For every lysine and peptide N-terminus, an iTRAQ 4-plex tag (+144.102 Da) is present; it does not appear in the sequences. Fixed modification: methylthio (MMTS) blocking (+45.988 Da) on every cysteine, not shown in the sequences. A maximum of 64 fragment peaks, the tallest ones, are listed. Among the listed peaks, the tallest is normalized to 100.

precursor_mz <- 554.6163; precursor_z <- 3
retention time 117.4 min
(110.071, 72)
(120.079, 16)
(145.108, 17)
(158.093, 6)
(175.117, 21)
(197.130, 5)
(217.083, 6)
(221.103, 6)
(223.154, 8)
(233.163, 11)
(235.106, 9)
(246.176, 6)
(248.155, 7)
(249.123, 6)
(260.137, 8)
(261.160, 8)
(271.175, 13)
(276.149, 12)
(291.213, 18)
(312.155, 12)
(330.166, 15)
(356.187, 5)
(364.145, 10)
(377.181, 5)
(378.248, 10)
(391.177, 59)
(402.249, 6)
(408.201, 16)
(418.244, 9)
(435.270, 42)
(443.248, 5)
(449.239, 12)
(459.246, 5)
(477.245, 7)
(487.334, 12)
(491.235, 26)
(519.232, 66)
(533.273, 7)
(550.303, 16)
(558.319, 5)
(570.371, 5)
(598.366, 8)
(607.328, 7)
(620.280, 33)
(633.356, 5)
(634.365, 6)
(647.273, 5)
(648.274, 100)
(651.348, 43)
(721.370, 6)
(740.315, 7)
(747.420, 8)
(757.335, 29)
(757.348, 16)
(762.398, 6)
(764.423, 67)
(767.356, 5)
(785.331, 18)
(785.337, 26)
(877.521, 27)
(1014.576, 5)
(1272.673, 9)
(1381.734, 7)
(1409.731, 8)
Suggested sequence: MDQEHILTDFLR
Assignment confidence: firm
Other candidates: none
Formula: C70[13C]3H116N19[15N]O22S
Explained intensity: 70%
Bond coverage: 10 of 11
Protein match: DUF1641 domain-containing protein (DN052_09355, A0A2W1K283)
Location: 145-156
Protein's organism: Acidithiobacillus ferrooxidans
Measured neutral mass: 1660.827 Da
Annotation: 648.274: b4+ | 110.071: H immonium | 764.423: y6+ | 519.232: b3+ | 391.177: b2+ | 651.348: y5+ | 435.270: y3+ | 620.280: a4+ | 877.521: y7+ | 785.337: b5+ | 491.235: a3+ | 175.117: y1+ | 145.108: cleaved tag | 120.079: F immonium | 550.303: y4+ | 330.166: int LTD | 271.175: y2-NH3+ | 312.155: int LTD-H2O | 276.149: b1+ | 233.163: int FL-CO | 418.244: y3-NH3+ | 261.160: int FL | 248.155: a1+ | 533.273: y4-NH3+ | 217.083: int TD | 158.093: y1-NH3+ | 1014.576: y8+ | 443.248: int ILTD

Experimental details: The biological source of the sample is Acidithiobacillus ferrooxidans ATCC 53993. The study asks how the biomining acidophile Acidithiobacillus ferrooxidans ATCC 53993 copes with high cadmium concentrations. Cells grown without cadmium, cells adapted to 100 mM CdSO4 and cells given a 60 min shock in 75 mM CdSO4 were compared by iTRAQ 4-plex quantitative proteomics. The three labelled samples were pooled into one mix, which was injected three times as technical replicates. Sample conditions: strain: ATCC 53993; material: cells; itraq mix: control (114), adapted to 100 mM CdSO4 (115), 60 min shock in 75 mM CdSO4 (116). Proteins were cut into peptides with trypsin. Data were collected on TripleTOF 5600.